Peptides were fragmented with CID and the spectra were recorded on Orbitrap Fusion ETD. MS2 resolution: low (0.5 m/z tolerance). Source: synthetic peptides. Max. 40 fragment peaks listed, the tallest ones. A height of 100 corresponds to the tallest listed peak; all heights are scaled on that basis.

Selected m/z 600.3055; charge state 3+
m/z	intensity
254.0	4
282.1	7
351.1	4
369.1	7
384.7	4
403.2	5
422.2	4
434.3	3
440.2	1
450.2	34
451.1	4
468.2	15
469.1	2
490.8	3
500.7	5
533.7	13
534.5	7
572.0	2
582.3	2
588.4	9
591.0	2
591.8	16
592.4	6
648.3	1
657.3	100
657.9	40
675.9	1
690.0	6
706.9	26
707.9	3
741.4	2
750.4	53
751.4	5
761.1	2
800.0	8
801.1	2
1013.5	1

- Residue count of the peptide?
  Residues: 16.

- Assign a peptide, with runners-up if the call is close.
  EAVSVMDSLVHDILDR
Estimated probability: 99%
Alternative assignments: none

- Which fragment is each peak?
  * 282.1 = b3-H2O+
* 369.1 = b4-H2O+
* 384.7 = y6++
* 403.2 = y3+
* 434.3 = y7++
* 468.2 = b5-H2O+
* 469.1 = b5-H2O+ 13C
* 490.8 = y8++
* 500.7 = y13+++
* 533.7 = y14+++
* 591.8 = y10++
* 657.3 = y11++
* 690.0 = b13-H2O++
* 706.9 = y12++
* 750.4 = y13++
* 800.0 = y14++

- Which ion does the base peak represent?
  m/z 657.3: y11++, the last 11 residues (MDSLVHDILDR), charge 2+.